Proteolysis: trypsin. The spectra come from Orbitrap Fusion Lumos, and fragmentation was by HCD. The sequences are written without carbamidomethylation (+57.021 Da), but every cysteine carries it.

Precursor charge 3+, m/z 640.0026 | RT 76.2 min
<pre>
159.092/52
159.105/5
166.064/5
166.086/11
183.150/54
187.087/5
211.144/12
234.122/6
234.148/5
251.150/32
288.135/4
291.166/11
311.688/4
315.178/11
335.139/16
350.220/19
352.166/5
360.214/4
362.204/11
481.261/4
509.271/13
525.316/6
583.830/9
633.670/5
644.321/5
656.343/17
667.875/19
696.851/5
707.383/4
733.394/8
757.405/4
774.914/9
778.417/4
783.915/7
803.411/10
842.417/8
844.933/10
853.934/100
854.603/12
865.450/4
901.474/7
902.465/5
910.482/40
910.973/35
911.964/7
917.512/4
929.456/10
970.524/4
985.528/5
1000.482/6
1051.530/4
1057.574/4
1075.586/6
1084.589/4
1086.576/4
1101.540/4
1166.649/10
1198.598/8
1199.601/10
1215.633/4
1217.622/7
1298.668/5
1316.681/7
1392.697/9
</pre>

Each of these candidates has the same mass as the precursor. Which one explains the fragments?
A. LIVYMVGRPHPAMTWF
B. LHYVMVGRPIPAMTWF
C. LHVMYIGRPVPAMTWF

C
b and y ion matches: 9 for A, 9 for B and 13 for C.

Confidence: 99%
Peak labels: [(159.092, "W immonium"), (251.150, "b2"), (350.220, "b3"), (667.875, "b12^2"), (166.086, "y1"), (1166.649, "b10"), (774.914, "b14-H2O^2"), (583.830, "b10^2"), (733.394, "b13^2"), (783.915, "b14^2"), (352.166, "y2"), (644.321, "b5"), (481.261, "b4"), (757.405, "b6"), (970.524, "b8")]